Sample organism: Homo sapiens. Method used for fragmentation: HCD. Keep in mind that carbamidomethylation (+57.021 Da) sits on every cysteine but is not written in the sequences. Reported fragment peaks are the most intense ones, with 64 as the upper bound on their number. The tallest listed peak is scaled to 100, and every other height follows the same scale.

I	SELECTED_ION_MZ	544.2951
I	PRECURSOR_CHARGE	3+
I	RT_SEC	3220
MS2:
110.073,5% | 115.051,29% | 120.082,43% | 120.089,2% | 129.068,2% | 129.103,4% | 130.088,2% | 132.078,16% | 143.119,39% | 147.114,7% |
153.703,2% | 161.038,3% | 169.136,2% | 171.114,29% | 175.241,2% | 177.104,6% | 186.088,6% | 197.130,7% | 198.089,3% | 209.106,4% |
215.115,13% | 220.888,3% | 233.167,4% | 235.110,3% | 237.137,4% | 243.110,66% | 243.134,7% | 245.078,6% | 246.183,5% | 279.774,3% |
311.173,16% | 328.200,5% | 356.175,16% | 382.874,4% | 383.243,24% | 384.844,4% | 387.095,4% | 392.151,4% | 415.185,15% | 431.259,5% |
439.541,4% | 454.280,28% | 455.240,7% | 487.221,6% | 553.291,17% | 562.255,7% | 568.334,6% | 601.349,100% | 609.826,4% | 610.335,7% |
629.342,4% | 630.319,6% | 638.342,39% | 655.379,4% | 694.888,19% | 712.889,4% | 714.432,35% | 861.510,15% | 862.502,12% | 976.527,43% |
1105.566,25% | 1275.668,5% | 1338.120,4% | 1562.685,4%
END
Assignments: 147.11 -> y1, 246.18 -> y2, 383.24 -> y3, 454.28 -> y4, 601.35 -> y5, 714.43 -> y6, 861.51 -> y7, 431.26 -> y7^2, 976.53 -> y8, 1105.57 -> y9, 553.29 -> y9^2, 609.83 -> y10^2, 1275.67 -> y11, 638.34 -> y11^2, 694.89 -> y12^2, 115.05 -> b2, 243.11 -> b3, 129.10 -> y1-18, 130.09 -> y1-17, 629.34 -> y11-18^2, 215.12 -> a3, 143.12 -> int LG-28, 171.11 -> int LG, 186.09 -> int GQ, 209.11 -> int AH, 237.14 -> int HV, 243.13 -> int LE, 245.08 -> int ED, 356.18 -> int FAH, 415.19 -> int GLED, 455.24 -> int FAHV, 110.07 -> imm. H, 120.08 -> imm. F
First choice: GGQLGLEDFIFAHVK (0.50); or GGQIGLEDFIFAHVK (0.50)
Neutral mass: 1629.863 Da